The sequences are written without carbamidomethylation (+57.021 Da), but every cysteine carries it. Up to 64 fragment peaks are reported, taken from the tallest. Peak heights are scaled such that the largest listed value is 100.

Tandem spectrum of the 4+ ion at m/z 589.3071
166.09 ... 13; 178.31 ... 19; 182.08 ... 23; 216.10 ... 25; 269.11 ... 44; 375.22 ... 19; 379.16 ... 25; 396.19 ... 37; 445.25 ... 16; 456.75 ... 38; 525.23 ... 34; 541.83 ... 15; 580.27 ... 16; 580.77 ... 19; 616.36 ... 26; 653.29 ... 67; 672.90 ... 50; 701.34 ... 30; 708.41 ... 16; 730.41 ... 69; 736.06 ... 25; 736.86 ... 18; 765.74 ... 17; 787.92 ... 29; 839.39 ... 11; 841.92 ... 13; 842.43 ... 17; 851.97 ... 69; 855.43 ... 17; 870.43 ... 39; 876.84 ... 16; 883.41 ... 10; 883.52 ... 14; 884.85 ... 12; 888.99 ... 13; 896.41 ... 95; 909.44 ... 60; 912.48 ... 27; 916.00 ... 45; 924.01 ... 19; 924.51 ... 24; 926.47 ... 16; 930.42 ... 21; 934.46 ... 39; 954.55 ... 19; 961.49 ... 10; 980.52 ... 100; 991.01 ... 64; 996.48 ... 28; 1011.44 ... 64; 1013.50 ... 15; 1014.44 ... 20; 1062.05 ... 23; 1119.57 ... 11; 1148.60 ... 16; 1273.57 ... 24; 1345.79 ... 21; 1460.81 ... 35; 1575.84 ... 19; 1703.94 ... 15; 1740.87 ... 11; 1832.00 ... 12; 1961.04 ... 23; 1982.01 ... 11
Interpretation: TNYEAGKDDYVKALPGQLKPF
Match probability: 99%
Taxon: Homo sapiens | Stretches of unproven order: T1-N2, A5-G6, Y10-V11, L14-P15, K19-P20
Annotation: y1 at 166.09; b2 at 216.10; z3 at 375.22; b3 at 379.16; c3 at 396.19; c4 at 525.23; z10^2+ at 541.83; z5 at 616.36; c6 at 653.29; z12^2+ at 672.90; c12^2+ at 701.34; z13^2+ at 730.41; c20^3+ at 736.06; c13^2+ at 736.86; z14^2+ at 787.92; c15^2+ at 841.92; c15^2+ iso1 at 842.43; z15^2+ at 851.97; c16^2+ at 870.43; z8 at 883.52; c8 at 896.41; z17^2+ at 916.00; y17^2+ at 924.01; y17^2+ iso1 at 924.51; c17^2+ at 934.46; z9 at 954.55; z18^2+ at 980.52; c18^2+ at 991.01; c9 at 1011.44; z19^2+ at 1062.05; c11 at 1273.57; z12+1 at 1345.79; z13+1 at 1460.81; z14+1 at 1575.84; z15+1 at 1703.94; z17+1 at 1832.00; z18+1 at 1961.04

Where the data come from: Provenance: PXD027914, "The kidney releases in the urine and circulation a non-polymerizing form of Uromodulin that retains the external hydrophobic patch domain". The sample was obtained from Homo sapiens. Conditions of this sample: method: Orbitrap Fusion Lumos, chymotrypsin digest, EThcD. The protein sample was treated with chymotrypsin for digestion. The method of fragmentation was EThcD.